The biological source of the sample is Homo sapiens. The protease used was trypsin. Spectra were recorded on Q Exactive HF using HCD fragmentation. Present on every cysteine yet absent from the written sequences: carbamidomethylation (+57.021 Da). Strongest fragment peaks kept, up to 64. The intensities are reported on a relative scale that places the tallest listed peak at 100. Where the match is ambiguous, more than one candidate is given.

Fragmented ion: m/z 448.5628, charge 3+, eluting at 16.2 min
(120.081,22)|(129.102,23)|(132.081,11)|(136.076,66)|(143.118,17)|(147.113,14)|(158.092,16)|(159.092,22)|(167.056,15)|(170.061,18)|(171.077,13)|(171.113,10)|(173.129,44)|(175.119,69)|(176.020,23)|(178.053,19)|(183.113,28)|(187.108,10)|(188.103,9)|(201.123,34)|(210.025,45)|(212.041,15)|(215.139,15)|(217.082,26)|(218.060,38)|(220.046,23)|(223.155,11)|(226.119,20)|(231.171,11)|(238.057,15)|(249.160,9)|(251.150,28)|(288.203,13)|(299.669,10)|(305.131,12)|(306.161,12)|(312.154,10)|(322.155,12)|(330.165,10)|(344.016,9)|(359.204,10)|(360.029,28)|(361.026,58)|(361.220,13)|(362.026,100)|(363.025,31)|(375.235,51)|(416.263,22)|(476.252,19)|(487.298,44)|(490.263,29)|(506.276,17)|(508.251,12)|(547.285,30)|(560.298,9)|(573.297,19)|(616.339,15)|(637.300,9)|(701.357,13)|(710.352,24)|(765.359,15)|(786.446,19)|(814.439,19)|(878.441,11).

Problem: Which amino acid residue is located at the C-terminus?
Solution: Arginine (R).

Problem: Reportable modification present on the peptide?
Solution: Yes, oxidation on M7 and deamidation on N8.

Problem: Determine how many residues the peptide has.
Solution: 11 residues.

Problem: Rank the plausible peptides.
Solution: NTLHLQM(ox)N(deam)SLR
Confidence: firm

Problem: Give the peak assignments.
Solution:
  158.092 y1-NH3
  175.119 y1
  188.103 a2
  288.203 y2
  312.154 b3-NH3
  375.235 y3
  476.252 y8-CH4SO²⁺
  490.263 y4
  508.251 y8²⁺
  573.297 y5-CH4SO
  637.300 y5
  701.357 y6-CH4SO
  765.359 y6
  814.439 y7-CH4SO
  878.441 y7

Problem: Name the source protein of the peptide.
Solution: Probable non-functional immunoglobulin heavy variable 3-38-3 (IGHV3-38-3, P0DTE1), residues 94 to 104.